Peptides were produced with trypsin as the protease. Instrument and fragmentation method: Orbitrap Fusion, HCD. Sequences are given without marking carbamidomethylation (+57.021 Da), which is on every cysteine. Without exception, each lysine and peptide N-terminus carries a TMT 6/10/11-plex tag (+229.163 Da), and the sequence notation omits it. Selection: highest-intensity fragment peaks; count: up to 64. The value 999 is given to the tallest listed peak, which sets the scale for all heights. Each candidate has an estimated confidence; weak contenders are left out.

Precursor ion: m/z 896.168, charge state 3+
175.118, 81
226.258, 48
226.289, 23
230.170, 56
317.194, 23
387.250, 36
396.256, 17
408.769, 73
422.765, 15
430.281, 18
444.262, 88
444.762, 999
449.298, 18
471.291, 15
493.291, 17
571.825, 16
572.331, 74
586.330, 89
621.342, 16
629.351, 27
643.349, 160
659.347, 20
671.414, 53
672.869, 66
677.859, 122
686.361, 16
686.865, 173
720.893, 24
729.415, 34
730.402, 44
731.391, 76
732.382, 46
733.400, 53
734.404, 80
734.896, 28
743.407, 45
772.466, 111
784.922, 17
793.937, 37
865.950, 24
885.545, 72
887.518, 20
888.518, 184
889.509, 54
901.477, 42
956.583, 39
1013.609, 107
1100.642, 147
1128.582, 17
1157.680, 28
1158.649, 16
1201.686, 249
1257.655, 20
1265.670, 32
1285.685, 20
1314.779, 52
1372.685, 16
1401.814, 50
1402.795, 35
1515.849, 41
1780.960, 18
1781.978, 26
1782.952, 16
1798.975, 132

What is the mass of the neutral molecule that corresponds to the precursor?
2685.482 Da [(m/z − 1.00728) × 3].

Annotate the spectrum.
y1 = 175.118 | y3 = 317.194 | y4 = 430.281 | y7 = 671.414 | y8 = 772.466 | y9 = 885.545 | y10 = 956.583 | y11 = 1013.609 | y12 = 1100.642 | y13 = 1201.686 | y14 = 1314.779 | y15 = 1401.814 | y16 = 1515.849 | y18 = 1798.975 | b3^2+ = 387.250 | b4 = 888.518 | b4^2+ = 444.762 | b5^2+ = 493.291 | b6^2+ = 586.330 | b7 = 1285.685 | b7^2+ = 643.349 | b8^2+ = 686.865 | b9^2+ = 743.407 | b10^2+ = 793.937 | b12^2+ = 865.950 | b13^2+ = 901.477 | y18-H2O = 1780.960 | b8-H2O^2+ = 677.859 | b9-H2O^2+ = 734.404 | b9-NH3^2+ = 734.896 | b10-H2O^2+ = 784.922 | intact tag = 230.170 | y18-H2O iso1 = 1781.978

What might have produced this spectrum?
{"GKEDPWNSITSGALTGAILAAR": 0.99}

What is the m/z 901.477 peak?
m/z 901.477 is identified as b13^2+, representing the first 13 residues (GKEDPWNSITSGA), charge 2+.

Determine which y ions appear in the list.
y1, y3, y4, y7, y8, y9, y10, y11, y12, y13, y14, y15, y16 and y18.

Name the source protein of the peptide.
Mitochondrial import inner membrane translocase subunit Tim17-A (TIMM17A, Q99595), residues 85 to 106.